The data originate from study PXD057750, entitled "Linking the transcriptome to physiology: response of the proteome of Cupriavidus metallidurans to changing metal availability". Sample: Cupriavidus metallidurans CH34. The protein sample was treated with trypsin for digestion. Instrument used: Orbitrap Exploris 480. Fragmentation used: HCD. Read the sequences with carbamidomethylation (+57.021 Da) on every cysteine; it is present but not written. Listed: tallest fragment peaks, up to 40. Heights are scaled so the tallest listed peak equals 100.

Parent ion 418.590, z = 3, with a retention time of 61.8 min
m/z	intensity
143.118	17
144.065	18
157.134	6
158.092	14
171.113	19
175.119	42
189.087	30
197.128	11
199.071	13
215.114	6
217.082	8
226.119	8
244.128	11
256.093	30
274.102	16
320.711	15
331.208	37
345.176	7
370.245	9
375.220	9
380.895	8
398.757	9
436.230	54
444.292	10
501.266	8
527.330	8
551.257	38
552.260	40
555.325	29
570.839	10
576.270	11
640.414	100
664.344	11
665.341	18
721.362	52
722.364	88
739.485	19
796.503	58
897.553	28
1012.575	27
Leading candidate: IKDTGVIT(-18.01)LGVR
Match confidence: 90%
Close rivals: none close
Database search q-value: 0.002; Source protein: Glutamate and aspartate transporter subunit periplasmic-binding component of ABC superfamily (gltI, Q1LRE1); Residues: 33-44; Precursor neutral mass: 1252.748 Da; Order not shown by the fragments: G10-V11
Annotation: y1 +R (175.12); y3 +GV (331.21); y4 +L (444.29); y5 +T(-18.01) (527.33); y6 +I (640.41); y6++ (320.71); y7 +V (739.49); y7++ (370.25); y8 +G (796.50); y8++ (398.76); y9 +T (897.55); y10 +D (1012.58); y11++ +K (570.84); y11+++ (380.90); y1-NH3 (158.09); internal LG-CO (143.12); internal LG (171.11); internal DT-CO (189.09); internal IT(-18.01) (197.13); internal DT-H2O (199.07); internal DT (217.08); internal KD (244.13); internal DTG-H2O (256.09); internal DTG (274.10); internal KDT (345.18)